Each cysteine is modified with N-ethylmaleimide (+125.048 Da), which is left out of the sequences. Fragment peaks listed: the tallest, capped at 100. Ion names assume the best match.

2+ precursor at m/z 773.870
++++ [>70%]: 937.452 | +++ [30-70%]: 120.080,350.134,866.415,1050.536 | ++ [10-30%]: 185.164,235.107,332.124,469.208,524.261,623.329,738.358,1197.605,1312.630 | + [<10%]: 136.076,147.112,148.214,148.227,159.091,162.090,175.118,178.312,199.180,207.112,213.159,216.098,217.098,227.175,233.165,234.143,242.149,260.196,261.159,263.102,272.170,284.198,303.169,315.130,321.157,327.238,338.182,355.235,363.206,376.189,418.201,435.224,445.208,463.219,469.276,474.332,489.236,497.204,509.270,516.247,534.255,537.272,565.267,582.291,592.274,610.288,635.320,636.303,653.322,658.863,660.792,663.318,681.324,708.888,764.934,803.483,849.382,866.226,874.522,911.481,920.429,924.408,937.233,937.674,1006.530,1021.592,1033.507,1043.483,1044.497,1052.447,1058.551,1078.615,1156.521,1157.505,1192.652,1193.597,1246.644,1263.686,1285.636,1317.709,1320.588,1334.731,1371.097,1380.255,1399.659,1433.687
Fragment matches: 175.118 y1 +R, 338.182 y2 +Y, 524.261 y3 +W, 623.329 y4 +V, 738.358 y5 +D, 866.415 y6 +Q, 937.452 y7 +A, 1050.536 y8 +L, 1197.605 y9 +F, 1312.630 y10 +D, 1399.659 y11 +S, 235.107 b2 +FS, 350.134 b3 +D, 497.204 b4 +F, 610.288 b5 +L, 681.324 b6 +A, 924.408 b8 +QD, 321.157 y2-NH3, 849.382 y6-NH3, 920.429 y7-NH3, 1033.507 y8-NH3, 217.098 b2-H2O, 332.124 b3-H2O, 592.274 b5-H2O, 663.318 b6-H2O, 207.112 a2, 469.208 a4, 582.291 a5, 233.165 int(FL-CO), 261.159 int(FL), 263.102 int(DF), 315.130 int(AQD), 376.189 int(DFL), 463.219 int(SDFL), 120.080 F immonium, 136.076 Y immonium, 159.091 W immonium
Candidate: FSDFLAQDVWYR, very high, 99%
Mods: none
Formula: C74H99N17O20
Calculated mass: 1545.7252 Da
Cleavages seen: 11 of 11
Observed mass: 1545.725 Da

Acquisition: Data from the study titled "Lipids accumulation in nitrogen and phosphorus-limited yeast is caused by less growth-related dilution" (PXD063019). Species listed for the study: Yarrowia lipolytica and Rhodotorula toruloides. Recorded for this sample: strain: IFO0880; material: cells; method: label-free data-dependent acquisition, Orbitrap Fusion Lumos. For digestion, trypsin was used. Precursors were fragmented using HCD.